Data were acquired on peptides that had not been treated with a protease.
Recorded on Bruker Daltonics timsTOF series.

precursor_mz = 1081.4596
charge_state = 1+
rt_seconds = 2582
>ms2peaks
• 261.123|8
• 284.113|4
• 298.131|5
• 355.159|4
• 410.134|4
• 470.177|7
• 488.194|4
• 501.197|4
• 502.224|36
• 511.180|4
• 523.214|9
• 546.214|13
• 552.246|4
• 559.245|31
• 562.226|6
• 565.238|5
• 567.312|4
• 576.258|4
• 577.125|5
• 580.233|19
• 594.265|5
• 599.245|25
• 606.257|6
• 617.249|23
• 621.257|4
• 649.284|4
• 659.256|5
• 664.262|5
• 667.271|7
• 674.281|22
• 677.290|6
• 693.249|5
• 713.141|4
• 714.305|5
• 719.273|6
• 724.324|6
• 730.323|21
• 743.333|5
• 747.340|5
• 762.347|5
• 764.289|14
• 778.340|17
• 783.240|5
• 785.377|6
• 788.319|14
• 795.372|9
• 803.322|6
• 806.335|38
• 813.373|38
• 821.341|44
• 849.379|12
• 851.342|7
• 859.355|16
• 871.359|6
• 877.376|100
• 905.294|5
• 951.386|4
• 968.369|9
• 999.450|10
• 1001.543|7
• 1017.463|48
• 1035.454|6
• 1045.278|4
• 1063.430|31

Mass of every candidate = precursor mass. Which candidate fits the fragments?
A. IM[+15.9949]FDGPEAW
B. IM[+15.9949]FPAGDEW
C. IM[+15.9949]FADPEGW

A, peptide IM[+15.9949]FDGPEAW. The counts of b and y ions that match are 11 for A, 5 for B and 6 for C.

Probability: 0.99
Fragment assignments: b2 = 261.12, int PEA = 298.13, int GPEA = 355.16, int M[+15.9949]FD = 410.13, y4 = 502.22, b4 = 523.21, a5 = 552.25, y5 = 559.25, b5-H2O = 562.23, b5 = 580.23, y6 = 674.28, b6 = 677.29, a7 = 778.34, b7-H2O = 788.32, y7-H2O = 803.32, b7 = 806.34, b8-CH4SO = 813.37, y7 = 821.34, a8 = 849.38, b8-H2O = 859.36, b8 = 877.38, y8 = 968.37, prec-CH4SO = 1017.46, prec-H2O = 1063.43